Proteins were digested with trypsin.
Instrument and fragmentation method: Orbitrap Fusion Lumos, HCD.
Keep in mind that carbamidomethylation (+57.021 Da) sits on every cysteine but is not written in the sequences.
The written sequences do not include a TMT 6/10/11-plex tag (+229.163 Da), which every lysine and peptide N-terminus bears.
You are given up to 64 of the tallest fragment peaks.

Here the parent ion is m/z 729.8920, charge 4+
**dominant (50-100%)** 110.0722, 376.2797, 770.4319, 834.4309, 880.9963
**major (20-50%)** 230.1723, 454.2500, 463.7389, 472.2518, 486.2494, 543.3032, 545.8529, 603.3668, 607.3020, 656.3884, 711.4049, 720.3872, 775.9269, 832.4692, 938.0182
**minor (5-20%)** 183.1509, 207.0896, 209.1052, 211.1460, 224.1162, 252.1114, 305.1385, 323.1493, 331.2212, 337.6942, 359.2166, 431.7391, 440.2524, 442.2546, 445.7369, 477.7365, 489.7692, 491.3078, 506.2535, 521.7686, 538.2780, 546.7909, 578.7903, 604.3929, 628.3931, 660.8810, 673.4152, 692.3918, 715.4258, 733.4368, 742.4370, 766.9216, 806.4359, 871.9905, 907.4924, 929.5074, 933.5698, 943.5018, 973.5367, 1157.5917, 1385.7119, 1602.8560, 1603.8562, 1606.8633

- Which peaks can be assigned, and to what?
    376.2797 y1
  491.3078 y2
  604.3929 y3
  733.4368 y4
  545.8529 y5(2+)
  603.3668 y6(2+)
  660.8810 y7(2+)
  711.4049 y8(2+)
  775.9269 y9(2+)
  832.4692 y10(2+)
  880.9963 y11(2+)
  938.0182 y12(2+)
  973.5367 y13(2+)
  359.2166 b1
  506.2535 b2
  607.3020 b3
  720.3872 b4
  834.4309 b5
  486.2494 b6(2+)
  521.7686 b7(2+)
  578.7903 b8(2+)
  715.4258 y4-H2O
  766.9216 y9-H2O(2+)
  871.9905 y11-H2O(2+)
  929.5074 y12-NH3(2+)
  442.2546 b2-CH4SO
  543.3032 b3-CH4SO
  656.3884 b4-CH4SO
  770.4319 b5-CH4SO
  907.4924 b6-CH4SO
  477.7365 b6-NH3(2+)
  331.2212 a1
  692.3918 a4
  806.4359 a5
  183.1509 internal PI-CO
  209.1052 internal HA
  211.1460 internal PI
  224.1162 internal NH-CO
  252.1114 internal NH
  323.1493 internal NHA
  110.0722 imm(H)
  230.1723 cleaved tag

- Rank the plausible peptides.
  EM[+15.9949]TINHANPIETDDKELDK, secure, 99%